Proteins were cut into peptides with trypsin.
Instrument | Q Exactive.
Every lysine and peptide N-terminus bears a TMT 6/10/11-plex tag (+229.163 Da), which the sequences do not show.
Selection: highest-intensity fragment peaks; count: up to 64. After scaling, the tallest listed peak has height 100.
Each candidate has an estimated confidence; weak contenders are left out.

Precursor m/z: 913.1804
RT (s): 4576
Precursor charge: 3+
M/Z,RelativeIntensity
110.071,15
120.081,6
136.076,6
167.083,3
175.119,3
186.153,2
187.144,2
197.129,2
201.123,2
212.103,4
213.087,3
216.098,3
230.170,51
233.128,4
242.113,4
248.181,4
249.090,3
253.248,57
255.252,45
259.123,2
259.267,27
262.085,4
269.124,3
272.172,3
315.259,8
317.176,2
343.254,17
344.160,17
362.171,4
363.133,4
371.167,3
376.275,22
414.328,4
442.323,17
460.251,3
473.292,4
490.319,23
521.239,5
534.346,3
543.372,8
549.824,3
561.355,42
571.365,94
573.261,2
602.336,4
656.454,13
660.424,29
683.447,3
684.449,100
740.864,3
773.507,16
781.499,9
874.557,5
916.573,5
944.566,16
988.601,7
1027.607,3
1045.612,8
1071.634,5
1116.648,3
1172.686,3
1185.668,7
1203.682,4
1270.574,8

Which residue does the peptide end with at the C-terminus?
K, lysine.

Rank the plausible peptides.
LVEIPYTASLGQTM[+15.9949]NTLVANK
Probability: 0.99
Lower-ranked matches: none

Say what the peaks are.
136.076: imm. Y | 201.123: int(SL) | 216.098: int(NT) | 230.170: tag ion | 249.090: int(TM[+15.9949]) | 262.085: int(M[+15.9949]N) | 315.259: a1 | 343.254: b1 | 344.160: int(PYT-H2O) | 362.171: int(PYT) | 363.133: int(TM[+15.9949]N) | 376.275: y1 | 414.328: a2 | 442.323: b2 | 473.292: y2-NH3 | 490.319: y2 | 543.372: a3 | 561.355: y3 | 571.365: b3 | 656.454: a4 | 660.424: y4 | 684.449: b4 | 773.507: y5 | 781.499: b5 | 874.557: y6 | 916.573: a6 | 944.566: b6 | 988.601: y7 | 1027.607: b7-H2O | 1045.612: b7 | 1071.634: y8-CH4SO | 1116.648: b8 | 1172.686: y9-CH4SO | 1185.668: b9-H2O | 1203.682: b9

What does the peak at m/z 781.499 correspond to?
Peak m/z 781.499 -> b5: the first 5 residues (LVEIP), charge 1+.